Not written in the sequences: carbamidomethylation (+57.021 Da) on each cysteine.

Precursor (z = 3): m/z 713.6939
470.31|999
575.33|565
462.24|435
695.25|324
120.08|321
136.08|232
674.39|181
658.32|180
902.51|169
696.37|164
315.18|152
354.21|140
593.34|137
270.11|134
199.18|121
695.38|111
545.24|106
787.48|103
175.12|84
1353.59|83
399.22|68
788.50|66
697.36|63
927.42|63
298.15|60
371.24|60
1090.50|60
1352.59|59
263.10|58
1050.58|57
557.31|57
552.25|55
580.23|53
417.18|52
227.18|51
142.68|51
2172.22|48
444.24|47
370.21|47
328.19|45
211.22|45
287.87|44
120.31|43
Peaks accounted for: 175.12 [y1]; 315.18 [y3]; 462.24 [y4]; 575.33 [y5]; 674.39 [y6]; 787.48 [y7]; 902.51 [y8]; 227.18 [b2]; 399.22 [b4]; 658.32 [b6]; 927.42 [b9]; 1090.50 [b10]; 1352.59 [b12]; 298.15 [y3-NH3]; 444.24 [y4-H2O]; 557.31 [y5-H2O]; 199.18 [a2]; 263.10 [internal FD]; 270.11 [internal PGD]; 328.19 [internal DLV]; 417.18 [internal LGDM]; 120.08 [immonium F]; 136.08 [immonium Y]; 1353.59 [b12+i]
Candidate: ILGDMQPGDYFDLVLFGT(-h2o)R
Probability: 0.90
Elemental formula: C99H147N23O28S
Theoretical neutral mass: 2138.0507 Da
Precursor error: +4.3 ppm
Backbone bonds with an ion: 12 of 18
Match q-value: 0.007
From protein: Inter-alpha-trypsin inhibitor heavy chain H1 (ITIH1, P19827)
Taxon: Homo sapiens
Observed mass: 2138.060 Da

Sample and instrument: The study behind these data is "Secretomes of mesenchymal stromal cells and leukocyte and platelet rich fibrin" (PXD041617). Sample source (organism): Homo sapiens. Experimental condition: material: L-PRF conditioned medium; extract: conditioned medium, 3 kDa ultrafiltration. Proteins were proteolysed with trypsin. Fragmentation by HCD; spectra measured on LTQ Orbitrap Elite.